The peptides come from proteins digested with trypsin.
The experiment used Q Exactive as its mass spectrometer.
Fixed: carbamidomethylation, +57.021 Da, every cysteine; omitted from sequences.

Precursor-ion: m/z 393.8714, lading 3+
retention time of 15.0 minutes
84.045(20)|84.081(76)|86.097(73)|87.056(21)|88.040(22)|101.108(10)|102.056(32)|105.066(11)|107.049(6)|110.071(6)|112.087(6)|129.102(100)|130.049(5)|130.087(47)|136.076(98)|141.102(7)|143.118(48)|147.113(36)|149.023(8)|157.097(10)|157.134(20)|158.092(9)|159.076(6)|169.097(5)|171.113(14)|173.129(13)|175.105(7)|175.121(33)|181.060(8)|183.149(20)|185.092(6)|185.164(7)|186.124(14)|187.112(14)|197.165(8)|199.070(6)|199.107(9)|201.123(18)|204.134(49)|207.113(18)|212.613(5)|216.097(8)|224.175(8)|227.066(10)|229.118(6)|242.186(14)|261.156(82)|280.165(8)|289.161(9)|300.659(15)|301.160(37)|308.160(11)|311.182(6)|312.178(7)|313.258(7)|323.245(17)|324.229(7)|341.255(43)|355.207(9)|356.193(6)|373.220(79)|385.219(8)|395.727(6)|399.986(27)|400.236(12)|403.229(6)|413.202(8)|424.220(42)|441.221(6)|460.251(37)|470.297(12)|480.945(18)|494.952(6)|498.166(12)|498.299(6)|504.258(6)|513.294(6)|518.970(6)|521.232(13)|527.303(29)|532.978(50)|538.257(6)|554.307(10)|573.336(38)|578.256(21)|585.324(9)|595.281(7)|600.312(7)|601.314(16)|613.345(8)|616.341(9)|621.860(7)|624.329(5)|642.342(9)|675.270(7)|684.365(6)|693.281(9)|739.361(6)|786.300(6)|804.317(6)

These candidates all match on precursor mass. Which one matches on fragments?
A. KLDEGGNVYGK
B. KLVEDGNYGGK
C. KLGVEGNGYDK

B, which is KLVEDGNYGGK. The number of matched b and y ions is 3 for A, 12 for B and 2 for C.

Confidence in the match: firm
Identified fragments:
imm. E-H2O	84.045
imm. K-NH3	84.081
imm. L/I	86.097
imm. N	87.056
imm. D	88.040
a1	101.108
imm. E	102.056
y1-H2O	129.102
y1-NH3	130.087
imm. Y	136.076
y1	147.113
y2-H2O	186.124
y2	204.134
y4(2+)	212.613
b2-H2O	224.175
b2	242.186
y3	261.156
a3	313.258
b3-H2O	323.245
b3-NH3	324.229
b3	341.255
y4	424.220
b4	470.297
y5-NH3	521.232
y5	538.257
y6-NH3	578.256
b5	585.324
y6	595.281
b6-H2O	624.329
b6	642.342
y7-NH3	693.281
b7-NH3	739.361